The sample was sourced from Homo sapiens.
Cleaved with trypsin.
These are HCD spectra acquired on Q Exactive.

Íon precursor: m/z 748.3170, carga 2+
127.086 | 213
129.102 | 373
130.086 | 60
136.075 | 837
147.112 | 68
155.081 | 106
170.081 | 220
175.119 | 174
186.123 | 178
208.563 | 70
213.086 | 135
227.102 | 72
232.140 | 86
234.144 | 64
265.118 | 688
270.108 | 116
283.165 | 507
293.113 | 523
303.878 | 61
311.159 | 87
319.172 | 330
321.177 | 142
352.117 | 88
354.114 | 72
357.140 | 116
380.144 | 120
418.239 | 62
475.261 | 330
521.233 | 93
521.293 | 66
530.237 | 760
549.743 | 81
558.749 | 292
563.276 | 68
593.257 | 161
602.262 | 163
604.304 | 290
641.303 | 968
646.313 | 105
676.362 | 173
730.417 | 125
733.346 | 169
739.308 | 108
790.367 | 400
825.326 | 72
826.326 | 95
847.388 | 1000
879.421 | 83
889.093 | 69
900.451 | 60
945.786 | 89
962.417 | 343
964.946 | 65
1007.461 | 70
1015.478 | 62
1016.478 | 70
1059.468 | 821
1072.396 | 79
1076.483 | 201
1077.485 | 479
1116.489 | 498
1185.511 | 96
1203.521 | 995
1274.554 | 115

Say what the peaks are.
175.119  y(1) +R
232.140  y(2) +G
319.172  y(3) +S
418.239  y(4) +V
475.261  y(5) +G
604.304  y(6) +E
733.346  y(7) +E
790.367  y(8) +G
847.388  y(9) +G
962.417  y(10) +D
1059.468  y(11) +P
530.237  y(11)(2+)
1116.489  y(12) +G
558.749  y(12)(2+)
1203.521  y(13) +S
602.262  y(13)(2+)
293.113  b(2) +YE
380.144  b(3) +S
521.233  y(11)-H2O(2+)
549.743  y(12)-H2O(2+)
1185.511  y(13)-H2O
593.257  y(13)-H2O(2+)
265.118  a(2)
739.308  precursor-H2O(2+)
127.086  internal GP-CO
155.081  internal GP
213.086  internal PD
270.108  internal GPD
357.140  internal SGPD
136.075  imm(Y)

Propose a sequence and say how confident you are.
YESGPDGGEEGVSGR
Confidence: 99%
Close rivals: none in contention